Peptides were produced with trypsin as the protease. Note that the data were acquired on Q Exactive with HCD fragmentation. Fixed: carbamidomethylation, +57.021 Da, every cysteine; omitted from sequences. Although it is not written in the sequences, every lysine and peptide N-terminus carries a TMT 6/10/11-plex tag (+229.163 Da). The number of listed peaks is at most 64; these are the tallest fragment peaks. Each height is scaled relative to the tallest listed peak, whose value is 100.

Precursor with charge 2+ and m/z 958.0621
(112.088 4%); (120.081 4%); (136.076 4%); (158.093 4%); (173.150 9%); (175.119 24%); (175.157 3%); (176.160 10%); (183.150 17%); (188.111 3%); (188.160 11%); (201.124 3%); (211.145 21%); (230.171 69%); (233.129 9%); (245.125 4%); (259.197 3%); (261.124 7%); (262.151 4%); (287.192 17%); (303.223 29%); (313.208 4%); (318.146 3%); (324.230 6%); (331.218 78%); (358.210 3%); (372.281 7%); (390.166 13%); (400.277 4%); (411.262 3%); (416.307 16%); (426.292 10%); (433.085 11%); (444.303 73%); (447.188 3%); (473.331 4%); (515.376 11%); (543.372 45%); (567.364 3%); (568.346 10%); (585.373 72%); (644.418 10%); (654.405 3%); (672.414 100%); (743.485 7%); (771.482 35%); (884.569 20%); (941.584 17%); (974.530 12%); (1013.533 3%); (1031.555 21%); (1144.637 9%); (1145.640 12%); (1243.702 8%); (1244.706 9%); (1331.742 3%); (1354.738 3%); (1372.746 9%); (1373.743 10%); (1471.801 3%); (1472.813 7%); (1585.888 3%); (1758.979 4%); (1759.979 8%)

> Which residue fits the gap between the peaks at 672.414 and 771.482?
It works out to 99.068, which fits valine (V) (residue mass 99.068).

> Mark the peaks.
  112.088 R-NH3 immonium
  136.076 Y immonium
  158.093 y1-NH3
  175.119 y1
  183.150 internal PL-CO
  201.124 internal LS
  211.145 internal PL
  230.171 cleaved tag
  233.129 internal PY-CO
  245.125 y2-NH3
  261.124 internal PY
  262.151 y2
  303.223 a1
  318.146 internal GPY
  324.230 internal PLL
  331.218 b1
  358.210 y3-NH3
  390.166 internal PYE
  411.262 internal PLLS
  416.307 a2
  426.292 b2-H2O
  444.303 b2
  447.188 internal GPYE
  515.376 a3
  543.372 b3
  567.364 y5-H2O
  568.346 y5-NH3
  585.373 y5
  644.418 a4
  654.405 b4-H2O
  672.414 b4
  743.485 a5
  771.482 b5
  884.569 b6
  941.584 b7
  974.530 y8
  1031.555 y9
  1144.637 y10
  1145.640 y10 iso1
  1243.702 y11
  1244.706 y11 iso1
  1354.738 y12-H2O
  1372.746 y12
  1373.743 y12 iso1

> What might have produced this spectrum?
TLVEVLGPYEPLLSR
Probability correct: 99%

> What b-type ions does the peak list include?
b1, b2, b3, b4, b5, b6 and b7.

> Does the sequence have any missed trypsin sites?
None present.

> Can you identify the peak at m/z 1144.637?
The annotation at m/z 1144.637 is y10, which stands for the last 10 residues (LGPYEPLLSR), charge 1+.